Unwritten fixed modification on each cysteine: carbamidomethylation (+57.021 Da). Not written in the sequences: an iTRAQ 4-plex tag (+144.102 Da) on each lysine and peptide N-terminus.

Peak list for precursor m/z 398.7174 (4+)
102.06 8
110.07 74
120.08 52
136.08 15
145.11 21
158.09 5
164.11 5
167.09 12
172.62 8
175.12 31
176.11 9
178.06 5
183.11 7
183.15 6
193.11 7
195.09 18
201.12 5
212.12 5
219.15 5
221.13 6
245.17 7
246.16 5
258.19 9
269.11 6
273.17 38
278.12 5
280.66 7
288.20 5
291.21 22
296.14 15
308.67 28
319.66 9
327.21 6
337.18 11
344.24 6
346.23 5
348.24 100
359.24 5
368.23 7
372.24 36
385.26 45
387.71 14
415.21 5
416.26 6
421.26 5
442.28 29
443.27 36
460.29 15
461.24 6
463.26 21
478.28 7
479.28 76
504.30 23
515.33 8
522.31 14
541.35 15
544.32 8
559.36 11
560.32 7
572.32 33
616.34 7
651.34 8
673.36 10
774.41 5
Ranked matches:
1) QVAEVFTGHMGK (99%)
Molecular formula: C65[13C]6H114N18[15N]2O19S | Calculated monoisotopic mass: 1590.8432 Da | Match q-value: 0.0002 | Neutral mass: 1590.840 Da | Peptide ends: one end was not made by the enzyme
Identified fragments:
102.06 8 Imm-E
110.07 74 Imm-H
120.08 52 Imm-F
136.08 15 none
145.11 21 cleaved tag
158.09 5 none
164.11 5 none
167.09 12 int GH-CO
172.62 8 none
175.12 31 none
176.11 9 none
178.06 5 none
183.11 7 none
183.15 6 none
193.11 7 none
195.09 18 int GH
201.12 5 none
212.12 5 none
219.15 5 none
221.13 6 none
245.17 7 a1
246.16 5 none
258.19 9 none
269.11 6 int HM
273.17 38 b1
278.12 5 int TGH-H2O
280.66 7 none
288.20 5 none
291.21 22 y1
296.14 15 int TGH
308.67 28 y4^2
319.66 9 none
327.21 6 none
337.18 11 y5^2
344.24 6 a2
346.23 5 none
348.24 100 y2
359.24 5 none
368.23 7 none
372.24 36 b2
385.26 45 none
387.71 14 y6^2
415.21 5 none
416.26 6 none
421.26 5 none
442.28 29 none
443.27 36 b3
460.29 15 none
461.24 6 y7^2
463.26 21 none
478.28 7 none
479.28 76 y3
504.30 23 none
515.33 8 none
522.31 14 none
541.35 15 none
544.32 8 a4
559.36 11 none
560.32 7 none
572.32 33 b4
616.34 7 y4
651.34 8 y11-H2O^2
673.36 10 y5
774.41 5 y6

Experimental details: Species sampled: Mus musculus. Experimental condition: material: sperm; itraq mix: Cmtm4 knockout and wild type. The protein sample was treated with trypsin for digestion. Analysis was carried out on Q Exactive.